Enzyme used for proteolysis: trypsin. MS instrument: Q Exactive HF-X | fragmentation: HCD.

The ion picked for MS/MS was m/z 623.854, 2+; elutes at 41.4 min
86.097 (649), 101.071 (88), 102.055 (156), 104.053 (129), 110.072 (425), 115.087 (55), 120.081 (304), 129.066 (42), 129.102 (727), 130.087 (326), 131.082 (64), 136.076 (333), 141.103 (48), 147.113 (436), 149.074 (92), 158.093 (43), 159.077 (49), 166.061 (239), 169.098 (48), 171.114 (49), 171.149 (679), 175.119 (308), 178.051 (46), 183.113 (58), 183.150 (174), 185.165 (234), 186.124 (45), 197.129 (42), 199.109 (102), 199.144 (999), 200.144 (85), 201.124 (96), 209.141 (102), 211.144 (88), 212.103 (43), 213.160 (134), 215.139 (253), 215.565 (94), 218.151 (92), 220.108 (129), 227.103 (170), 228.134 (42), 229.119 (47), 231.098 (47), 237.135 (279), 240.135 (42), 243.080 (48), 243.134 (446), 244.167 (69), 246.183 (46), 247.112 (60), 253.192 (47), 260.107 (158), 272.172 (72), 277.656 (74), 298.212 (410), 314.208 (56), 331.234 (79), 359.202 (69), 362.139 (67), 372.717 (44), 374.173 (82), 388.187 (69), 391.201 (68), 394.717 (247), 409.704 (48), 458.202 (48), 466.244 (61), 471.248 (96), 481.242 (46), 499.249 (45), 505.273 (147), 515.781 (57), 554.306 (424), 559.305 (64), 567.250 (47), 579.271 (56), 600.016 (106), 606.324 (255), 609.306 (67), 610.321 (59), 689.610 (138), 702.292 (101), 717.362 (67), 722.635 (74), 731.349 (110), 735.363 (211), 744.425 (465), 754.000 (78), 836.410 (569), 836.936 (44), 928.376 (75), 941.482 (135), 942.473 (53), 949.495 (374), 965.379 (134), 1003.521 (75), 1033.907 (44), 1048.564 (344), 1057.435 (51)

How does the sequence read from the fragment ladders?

Precursor m/z = 623.854, charge = 2+, neutral mass = 1245.693 Da.

Take water plus a proton (19.018) as the start and read the y series from the C-terminus:
y1 175.119: +156.101 = R
y? 505.273: +330.154 = an unread stretch
y? 606.324: +101.051 = T
y? 735.363: +129.039 = E
y? 836.410: +101.047 = T
y? 949.495: +113.085 = L/I
y? 1048.564: +99.069 = V
What remains between the final y ion and the whole peptide (MH+)? 198.14 = perhaps V + V

From a start of one proton (1.007), the b ions read from the N-terminal end:
b2 199.144: +198.137 = perhaps V + V
b3 298.212: +99.068 = V

Together the steps give [gap 198.137]VLTET[gap 330.154]R, with each open stretch written as its mass. I and L are not distinguished.

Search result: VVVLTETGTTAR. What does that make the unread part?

The gap of 198.137 is VV, calculated 198.137.
The gap of 330.154 is GTTA, calculated 330.154.
Total: 1245.693 Da calculated, 1245.693 Da from the precursor.

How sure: 0.99
Ions assigned: y1 at 175.119; y5 at 505.273; y6 at 606.324; y7 at 735.363; y8 at 836.410; y9 at 949.495; y10 at 1048.564; b2 at 199.144; b3 at 298.212; y1-NH3 at 158.093; y8-H2O 2+ at 409.704; y9-H2O 2+ at 466.244; y10-H2O 2+ at 515.781; a2 at 171.149; VLT internal at 314.208; imm L/I at 86.097; imm E at 102.055